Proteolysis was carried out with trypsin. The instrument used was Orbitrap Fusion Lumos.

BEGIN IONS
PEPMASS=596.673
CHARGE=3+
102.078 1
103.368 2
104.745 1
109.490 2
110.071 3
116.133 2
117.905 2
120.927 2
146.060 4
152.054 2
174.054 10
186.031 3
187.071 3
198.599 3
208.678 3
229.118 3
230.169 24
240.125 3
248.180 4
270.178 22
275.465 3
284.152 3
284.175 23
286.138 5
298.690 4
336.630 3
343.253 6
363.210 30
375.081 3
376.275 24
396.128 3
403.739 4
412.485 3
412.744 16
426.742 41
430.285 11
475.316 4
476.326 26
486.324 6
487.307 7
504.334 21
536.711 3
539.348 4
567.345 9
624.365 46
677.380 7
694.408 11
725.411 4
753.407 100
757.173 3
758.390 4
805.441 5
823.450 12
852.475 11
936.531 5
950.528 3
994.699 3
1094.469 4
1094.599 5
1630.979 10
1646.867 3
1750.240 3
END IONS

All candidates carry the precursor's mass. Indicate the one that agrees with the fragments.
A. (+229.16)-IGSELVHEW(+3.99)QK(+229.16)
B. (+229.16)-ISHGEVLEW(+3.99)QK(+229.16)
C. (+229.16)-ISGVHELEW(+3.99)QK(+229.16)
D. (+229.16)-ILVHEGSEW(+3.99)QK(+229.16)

(+229.16)-ISHGEVLEW(+3.99)QK(+229.16), choice B. Count of matched b and y ions: 7 for A, 14 for B, 11 for C and 6 for D.

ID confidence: strong
Assigned peaks: 110.07 Imm-H | 187.07 int(GE) | 229.12 int(EV) | 230.17 intact tag | 284.18 b3++ | 286.14 int(GEV) | 343.25 b1 | 376.28 y1 | 426.74 b6++ | 430.29 b2 | 486.32 y2-H2O | 487.31 y2-NH3 | 504.33 y2 | 539.35 a3 | 567.35 b3 | 624.37 b4 | 677.38 y3-NH3 | 694.41 y3 | 725.41 a5 | 753.41 b5 | 805.44 y4-H2O | 823.45 y4 | 852.48 b6 | 936.53 y5 | 1094.60 b8